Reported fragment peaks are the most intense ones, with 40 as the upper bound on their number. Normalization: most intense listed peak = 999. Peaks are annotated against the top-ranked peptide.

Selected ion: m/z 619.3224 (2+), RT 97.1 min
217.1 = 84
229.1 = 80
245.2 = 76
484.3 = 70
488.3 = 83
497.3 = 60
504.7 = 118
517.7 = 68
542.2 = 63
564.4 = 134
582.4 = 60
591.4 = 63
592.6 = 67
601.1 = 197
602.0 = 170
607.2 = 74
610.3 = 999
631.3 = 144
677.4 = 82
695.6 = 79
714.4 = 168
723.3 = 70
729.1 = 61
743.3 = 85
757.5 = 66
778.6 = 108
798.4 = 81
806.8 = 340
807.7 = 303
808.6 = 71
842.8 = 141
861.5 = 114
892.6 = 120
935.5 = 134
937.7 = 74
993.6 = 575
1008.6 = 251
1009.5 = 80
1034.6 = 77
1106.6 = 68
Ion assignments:
  217.1 a2
  245.2 b2
  484.3 y4
  488.3 y8-H2O²⁺
  497.3 y8²⁺
  607.2 b5
  610.3 precursor-H2O²⁺
  631.3 y5
  778.6 y6
  892.6 y7
  993.6 y8
  1106.6 y9
Suggested sequence: MLTNFFTEVK[+8.0142]
Conf.: 99%
Close rivals: n/a
Elemental formula: C51[13C]6H88N10[15N]2O16S
Theoretical neutral mass: 1236.6304 Da
Precursor error: -0.1 ppm
Share of listed intensity explained: 43%
Backbone bonds with an ion: 6 of 9
From protein: Iron-sulfur cluster carrier protein (NWMN_2067, A0A0H3K9T9)
Protein positions: 204-213
Taxon: Staphylococcus aureus
Precursor neutral mass: 1236.630 Da
Stretches of unproven order: T7-K10

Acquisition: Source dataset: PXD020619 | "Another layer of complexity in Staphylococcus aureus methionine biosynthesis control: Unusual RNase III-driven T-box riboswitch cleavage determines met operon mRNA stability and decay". Sample organism: Staphylococcus aureus subsp. aureus str. Newman. Proteins were cut into peptides with trypsin. Fragmentation by CID. Expect fragment mass errors of up to 0.5 m/z.